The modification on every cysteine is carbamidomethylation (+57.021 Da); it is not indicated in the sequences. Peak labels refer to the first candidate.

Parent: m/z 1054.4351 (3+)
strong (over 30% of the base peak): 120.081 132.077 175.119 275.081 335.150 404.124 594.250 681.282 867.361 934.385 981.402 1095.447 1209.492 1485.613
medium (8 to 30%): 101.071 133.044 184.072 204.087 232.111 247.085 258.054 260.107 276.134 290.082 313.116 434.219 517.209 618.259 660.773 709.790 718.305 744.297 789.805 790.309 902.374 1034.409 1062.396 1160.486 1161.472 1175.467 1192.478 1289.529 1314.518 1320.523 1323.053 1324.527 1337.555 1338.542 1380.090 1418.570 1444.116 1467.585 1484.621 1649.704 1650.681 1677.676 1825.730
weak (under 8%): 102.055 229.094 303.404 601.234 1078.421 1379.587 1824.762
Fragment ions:
175.119  y1+ +R
335.150  y2+ +C
434.219  y3+ +V
594.250  y4+ +C
681.282  y5+ +S
867.361  y6+ +W
981.402  y7+ +N
1095.447  y8+ +N
1209.492  y9+ +N
1337.555  y10+ +Q
1484.621  y11+ +F
1323.053  y20++
1379.587  y21++ +I
1444.116  y22++ +E
275.081  b2+ +NC
404.124  b3+ +E
517.209  b4+ +I
618.259  b5+ +T
934.385  b7+ +CR
1160.486  b9+ +PE
1289.529  b10+ +E
1418.570  b11+ +E
709.790  b11++
789.805  b12++ +C
1677.676  b13+ +V
1078.421  y8-NH3+
1320.523  y10-NH3+
1467.585  y11-NH3+
258.054  b2-NH3+
601.234  b5-NH3+
247.085  a2+
229.094  int NN
232.111  int CV-CO
260.107  int CV
276.134  int FQ
290.082  int CE
101.071  imm. Q
102.055  imm. E
120.081  imm. F
133.044  imm. C(cam)
790.309  b12++ 13C
1380.090  y21++ 13C
1485.613  y11+ 13C
Best candidate: NCEITCRPEEECVFQNNNWSCVCR (prob. 0.99)
Modified residues: only the fixed ones
Intensity explained: 80%
Bond coverage: 20 of 23
Protein match: Pancreatic secretory granule membrane major glycoprotein GP2 (Gp2, Q9D733)
Position in protein: 183-206
Protein's organism: Mus musculus
Observed mass: 3160.283 Da

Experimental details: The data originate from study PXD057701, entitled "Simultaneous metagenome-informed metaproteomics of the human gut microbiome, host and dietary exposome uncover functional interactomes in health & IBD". Organisms in this study: Homo sapiens and Mus musculus. The sample was digested using trypsin. Fragment ions were generated by HCD.